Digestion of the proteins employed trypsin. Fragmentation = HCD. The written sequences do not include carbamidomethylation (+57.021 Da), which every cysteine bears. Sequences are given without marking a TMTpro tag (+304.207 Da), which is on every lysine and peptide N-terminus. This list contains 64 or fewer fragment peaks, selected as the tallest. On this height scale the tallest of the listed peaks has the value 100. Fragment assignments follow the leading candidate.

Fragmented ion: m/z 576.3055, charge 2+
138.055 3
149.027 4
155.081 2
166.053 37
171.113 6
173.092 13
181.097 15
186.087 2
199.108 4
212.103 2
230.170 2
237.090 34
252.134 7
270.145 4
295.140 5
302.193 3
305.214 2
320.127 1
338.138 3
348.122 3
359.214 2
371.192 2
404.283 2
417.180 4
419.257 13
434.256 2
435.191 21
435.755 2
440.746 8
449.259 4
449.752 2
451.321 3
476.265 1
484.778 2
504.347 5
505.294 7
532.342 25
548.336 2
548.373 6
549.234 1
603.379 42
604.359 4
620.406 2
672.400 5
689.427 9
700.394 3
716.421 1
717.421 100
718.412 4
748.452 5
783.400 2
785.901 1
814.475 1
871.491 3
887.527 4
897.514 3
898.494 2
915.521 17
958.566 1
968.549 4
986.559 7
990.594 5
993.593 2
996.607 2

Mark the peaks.
166.053 [y1 +M(ox)]; 237.090 [y2 +A]; 338.138 [y3 +T]; 435.191 [y4 +P]; 549.234 [y5 +N]; 419.257 [b1 +N]; 532.342 [b2 +I]; 603.379 [b3 +A]; 717.421 [b4 +N]; 814.475 [b5 +P]; 915.521 [b6 +T]; 986.559 [b7 +A]; 173.092 [y2-CH4SO]; 320.127 [y3-H2O]; 371.192 [y4-CH4SO]; 417.180 [y4-H2O]; 700.394 [b4-NH3]; 897.514 [b6-H2O]; 898.494 [b6-NH3]; 968.549 [b7-H2O]; 504.347 [a2]; 689.427 [a4]; 887.527 [a6]; 958.566 [a7]; 171.113 [internal-PT-CO]; 181.097 [internal-PT-H2O]; 186.087 [internal-AN]; 199.108 [internal-PT]; 212.103 [internal-NP]; 252.134 [internal-PTA-H2O]; 270.145 [internal-PTA]; 305.214 [whole tag]

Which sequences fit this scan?
NIANPTAM(ox)
Est. probability: 99%